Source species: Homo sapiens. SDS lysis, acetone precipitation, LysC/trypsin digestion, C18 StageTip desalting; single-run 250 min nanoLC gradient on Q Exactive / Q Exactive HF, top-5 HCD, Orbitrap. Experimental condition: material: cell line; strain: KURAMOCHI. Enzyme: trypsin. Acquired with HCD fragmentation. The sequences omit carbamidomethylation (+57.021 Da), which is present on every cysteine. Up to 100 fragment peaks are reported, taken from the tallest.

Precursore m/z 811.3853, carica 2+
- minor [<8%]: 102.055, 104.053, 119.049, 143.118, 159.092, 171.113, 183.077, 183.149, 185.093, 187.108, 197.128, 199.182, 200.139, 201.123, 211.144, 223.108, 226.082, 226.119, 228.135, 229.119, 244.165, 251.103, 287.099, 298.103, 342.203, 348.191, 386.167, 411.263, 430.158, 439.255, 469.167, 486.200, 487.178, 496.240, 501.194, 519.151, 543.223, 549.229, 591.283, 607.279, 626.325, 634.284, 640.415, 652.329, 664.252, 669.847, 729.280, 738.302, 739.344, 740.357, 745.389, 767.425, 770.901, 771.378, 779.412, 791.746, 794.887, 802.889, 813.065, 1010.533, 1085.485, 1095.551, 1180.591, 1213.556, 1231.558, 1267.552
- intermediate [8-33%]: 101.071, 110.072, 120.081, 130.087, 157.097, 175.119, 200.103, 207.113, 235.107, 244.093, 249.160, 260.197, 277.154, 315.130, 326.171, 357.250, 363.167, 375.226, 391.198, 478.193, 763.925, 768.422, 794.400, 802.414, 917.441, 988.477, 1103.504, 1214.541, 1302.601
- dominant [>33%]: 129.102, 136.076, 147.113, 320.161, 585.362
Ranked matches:
  (carb)-LYAQDADGCPIDIK: high
Modified residues: carbamylation on the N-terminus | Theoretical neutral mass: 1620.7454 Da | Error: +6.6 ppm | Cleavages seen: 12 of 13 | From protein: Filamin-C (FLNC, Q14315) | Protein positions: 704-717 | Taxon: Homo sapiens | Stretches of unproven order: P10-I11
Interpreted peaks: 101.07 = immonium Q, 129.10 = a1+, 130.09 = y1-NH3+, 136.08 = immonium Y, 147.11 = y1+, 157.10 = b1+, 183.15 = internal PI-CO, 200.10 = internal AQ, 201.12 = internal ID-CO, 207.11 = internal YA-CO, 211.14 = internal PI, 229.12 = internal ID, 235.11 = internal YA, 244.09 = internal QD, 260.20 = y2+, 315.13 = internal AQD, 320.16 = b2+, 326.17 = internal PID, 342.20 = internal IDI, 363.17 = internal YAQ, 375.23 = y3+, 386.17 = internal AQDA, 391.20 = b3+, 430.16 = internal QDAD, 439.26 = internal PIDI, 478.19 = internal YAQD, 486.20 = internal CPID, 585.36 = y5+, 607.28 = y11-H2O++, 634.28 = b5+, 745.39 = y6+, 802.41 = y7+, 917.44 = y8+, 988.48 = y9+, 1085.49 = y10-H2O+, 1103.50 = y10+, 1213.56 = y11-H2O+, 1214.54 = y11-NH3+, 1231.56 = y11+, 1302.60 = y12+